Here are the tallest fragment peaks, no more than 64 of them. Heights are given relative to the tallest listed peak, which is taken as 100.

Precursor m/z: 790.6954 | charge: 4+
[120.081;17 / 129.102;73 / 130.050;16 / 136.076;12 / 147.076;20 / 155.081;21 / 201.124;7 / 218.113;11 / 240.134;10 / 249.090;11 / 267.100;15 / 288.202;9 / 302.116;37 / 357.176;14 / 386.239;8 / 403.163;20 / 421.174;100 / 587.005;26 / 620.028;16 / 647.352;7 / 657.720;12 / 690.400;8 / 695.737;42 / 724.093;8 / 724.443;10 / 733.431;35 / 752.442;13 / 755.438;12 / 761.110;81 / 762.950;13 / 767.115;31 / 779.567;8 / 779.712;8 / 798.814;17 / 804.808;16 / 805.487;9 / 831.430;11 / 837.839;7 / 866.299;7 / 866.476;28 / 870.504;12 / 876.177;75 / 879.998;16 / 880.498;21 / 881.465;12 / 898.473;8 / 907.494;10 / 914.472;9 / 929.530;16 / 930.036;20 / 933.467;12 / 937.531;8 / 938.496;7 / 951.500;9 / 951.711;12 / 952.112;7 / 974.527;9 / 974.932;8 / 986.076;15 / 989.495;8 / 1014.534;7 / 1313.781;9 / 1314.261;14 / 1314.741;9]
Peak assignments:
- 267.10: y2
- 421.17: y4
- 386.24: b4
- 762.95: b14^2
- 880.00: b16^2
- 587.01: b16^3
- 929.53: b17^2
- 620.03: b17^3
- 986.08: b18^2
- 657.72: b18^3
- 695.74: b19^3
- 733.43: b20^3
- 767.12: b21^3
- 804.81: b22^3
- 837.84: b23^3
- 876.18: b24^3
- 249.09: y2-H2O
- 357.18: y4-CH4SO
- 403.16: y4-H2O
- 155.08: internal PG
- 201.12: internal IS
- 302.12: internal PGM(ox)
- 136.08: immonium Y
- 880.50: b16^2 iso1
- 930.04: b17^2 iso1
Possible identities:
* KGISPVPINLRVYSPHVLNLTLVDLPGM(ox)T, highly likely
Modifications: oxidation on M28 | Chemical formula: C144H239N37O40S | Calculated monoisotopic mass: 3158.7526 Da | Mass error: -0.0 ppm | Intensity explained: 53% | Organism: Homo sapiens

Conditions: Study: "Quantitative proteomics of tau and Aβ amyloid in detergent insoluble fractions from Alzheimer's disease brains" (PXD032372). The analysed material came from Homo sapiens. Sample conditions: material: frontal cortex; clinical group: Alzheimer's disease. Digested with Lys-N. Acquisition: HCD on Orbitrap Eclipse.